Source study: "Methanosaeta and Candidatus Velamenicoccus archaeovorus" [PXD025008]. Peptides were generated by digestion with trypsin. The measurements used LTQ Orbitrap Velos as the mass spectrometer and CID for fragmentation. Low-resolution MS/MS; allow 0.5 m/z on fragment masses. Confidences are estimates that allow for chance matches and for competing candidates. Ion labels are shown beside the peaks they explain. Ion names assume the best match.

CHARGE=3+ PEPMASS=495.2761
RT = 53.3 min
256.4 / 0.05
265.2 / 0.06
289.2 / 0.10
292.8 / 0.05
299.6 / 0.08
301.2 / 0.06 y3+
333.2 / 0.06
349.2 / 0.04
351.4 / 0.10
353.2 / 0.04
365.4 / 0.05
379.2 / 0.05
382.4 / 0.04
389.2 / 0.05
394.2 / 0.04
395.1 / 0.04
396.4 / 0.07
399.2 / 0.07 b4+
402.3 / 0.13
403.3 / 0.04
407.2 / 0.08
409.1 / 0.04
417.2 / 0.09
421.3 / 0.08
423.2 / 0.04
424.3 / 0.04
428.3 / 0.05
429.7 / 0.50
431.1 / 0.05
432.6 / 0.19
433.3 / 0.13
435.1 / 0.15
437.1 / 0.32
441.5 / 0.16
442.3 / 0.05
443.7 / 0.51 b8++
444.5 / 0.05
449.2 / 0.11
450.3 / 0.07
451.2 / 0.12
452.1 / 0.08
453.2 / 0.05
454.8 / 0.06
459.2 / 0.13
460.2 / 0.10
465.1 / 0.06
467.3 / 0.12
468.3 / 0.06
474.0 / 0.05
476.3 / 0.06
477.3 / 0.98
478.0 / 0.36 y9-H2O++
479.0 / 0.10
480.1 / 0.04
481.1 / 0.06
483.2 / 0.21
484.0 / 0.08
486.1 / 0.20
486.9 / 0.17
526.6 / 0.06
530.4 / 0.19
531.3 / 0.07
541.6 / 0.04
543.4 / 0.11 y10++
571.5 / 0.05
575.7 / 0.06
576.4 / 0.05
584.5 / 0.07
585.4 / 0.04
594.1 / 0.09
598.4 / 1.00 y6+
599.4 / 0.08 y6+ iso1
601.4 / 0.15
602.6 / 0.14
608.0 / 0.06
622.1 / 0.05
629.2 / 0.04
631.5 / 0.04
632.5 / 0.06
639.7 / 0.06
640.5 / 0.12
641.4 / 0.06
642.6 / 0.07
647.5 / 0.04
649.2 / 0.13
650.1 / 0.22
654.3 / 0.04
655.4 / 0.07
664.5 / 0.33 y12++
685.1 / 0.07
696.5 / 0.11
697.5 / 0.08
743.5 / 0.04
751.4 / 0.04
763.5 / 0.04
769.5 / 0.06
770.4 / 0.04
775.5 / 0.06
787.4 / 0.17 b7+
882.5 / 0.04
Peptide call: GVLELM[Oxidation]QVPSIGPK
Certainty: fairly confident
Mods: oxidation on M6
Chemical formula: C66H114N16O20S
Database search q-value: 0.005